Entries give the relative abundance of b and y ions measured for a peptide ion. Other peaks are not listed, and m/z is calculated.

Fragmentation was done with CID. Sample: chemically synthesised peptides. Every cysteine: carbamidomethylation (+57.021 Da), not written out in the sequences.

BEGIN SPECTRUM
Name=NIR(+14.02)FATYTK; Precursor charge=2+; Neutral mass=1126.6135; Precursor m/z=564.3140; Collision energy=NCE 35
# m/z  RA  ion
228.134  3  b2
248.160  27  y2
256.639  1  y4++
359.206  1  b6++
398.251  10  b3
411.224  16  y3
440.737  5  b7++
450.751  5  y7++
491.261  15  b8++
507.293  3  y8++
512.271  23  y4
545.319  3  b4
583.309  7  y5
616.357  21  b5
717.404  45  b6
730.377  21  y6
880.468  100  b7
900.494  6  y7
981.515  86  b8
END SPECTRUM

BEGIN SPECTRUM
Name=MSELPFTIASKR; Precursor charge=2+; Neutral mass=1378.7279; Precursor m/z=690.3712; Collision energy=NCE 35
# m/z  RA  ion
219.080  2  b2
348.122  13  b3
390.246  3  y3
460.272  14  y8++
461.283  15  y4
516.814  15  y9++
558.259  2  b5
574.367  5  y5
581.335  6  y10++
624.851  9  y11++
675.415  9  y6
806.375  1  b7
822.483  6  y7
919.536  100  y8
1032.620  4  y9
1161.663  2  y10
1205.623  2  b11
1248.695  1  y11
END SPECTRUM

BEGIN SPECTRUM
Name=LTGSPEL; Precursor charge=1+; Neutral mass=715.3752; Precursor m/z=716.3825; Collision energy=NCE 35
# m/z  RA  ion
261.145  2  y2
358.197  100  y3
359.193  7  b4
445.229  5  y4
456.245  3  b5
502.251  9  y5
585.288  18  b6
603.298  6  y6
END SPECTRUM